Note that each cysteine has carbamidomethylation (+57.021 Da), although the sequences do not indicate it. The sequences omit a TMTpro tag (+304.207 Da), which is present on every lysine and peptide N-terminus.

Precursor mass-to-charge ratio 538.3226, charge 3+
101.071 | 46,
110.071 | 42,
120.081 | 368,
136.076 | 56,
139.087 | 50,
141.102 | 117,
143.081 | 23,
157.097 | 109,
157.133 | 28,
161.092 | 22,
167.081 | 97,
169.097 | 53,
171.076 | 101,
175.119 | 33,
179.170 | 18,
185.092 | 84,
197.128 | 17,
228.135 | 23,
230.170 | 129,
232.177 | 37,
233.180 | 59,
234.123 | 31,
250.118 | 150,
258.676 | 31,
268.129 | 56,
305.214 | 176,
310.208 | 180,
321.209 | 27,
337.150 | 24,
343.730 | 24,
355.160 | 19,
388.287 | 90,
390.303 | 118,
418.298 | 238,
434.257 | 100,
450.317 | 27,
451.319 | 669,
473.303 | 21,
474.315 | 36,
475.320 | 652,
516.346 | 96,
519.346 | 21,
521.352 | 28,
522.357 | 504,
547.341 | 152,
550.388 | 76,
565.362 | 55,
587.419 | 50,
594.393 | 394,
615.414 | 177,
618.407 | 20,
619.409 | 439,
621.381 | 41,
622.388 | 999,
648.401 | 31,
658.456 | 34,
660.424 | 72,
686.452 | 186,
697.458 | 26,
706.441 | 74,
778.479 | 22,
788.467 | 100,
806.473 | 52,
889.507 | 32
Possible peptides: {"IGFPSTSPAK": "99%"}
Elemental formula: C62[13C]14H123N13[15N]4O20
Explained intensity: 70%
Backbone bonds with an ion: 8 of 9
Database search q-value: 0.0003
Protein: CAP-Gly domain-containing linker protein 2 (CLIP2, Q9UDT6)
Position in protein: 288-297
Protein's organism: Homo sapiens
Neutral mass: 1611.946 Da
Ions assigned: y1 451.319, y2 522.357, y3 619.409, y3(2+) 310.208, y4 706.441, b1 418.298, b2 475.320, b3 622.388, b5 806.473, b5-18 788.467, b6-18 889.507, a1 390.303, a3 594.393, a5 778.479, int. PA-28 141.102, int. PS-28 157.097, int. PS-18 167.081, int. PA 169.097, int. PS 185.092, imm F 120.081, tag ion 305.214

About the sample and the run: Source organism: Homo sapiens. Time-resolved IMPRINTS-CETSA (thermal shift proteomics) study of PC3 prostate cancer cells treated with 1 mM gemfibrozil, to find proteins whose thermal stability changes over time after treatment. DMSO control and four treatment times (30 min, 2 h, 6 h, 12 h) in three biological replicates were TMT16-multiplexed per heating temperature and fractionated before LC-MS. Conditions of this sample: strain: PC3; fraction: 18. Protease used: trypsin. Fragmentation by HCD; spectra measured on Q Exactive.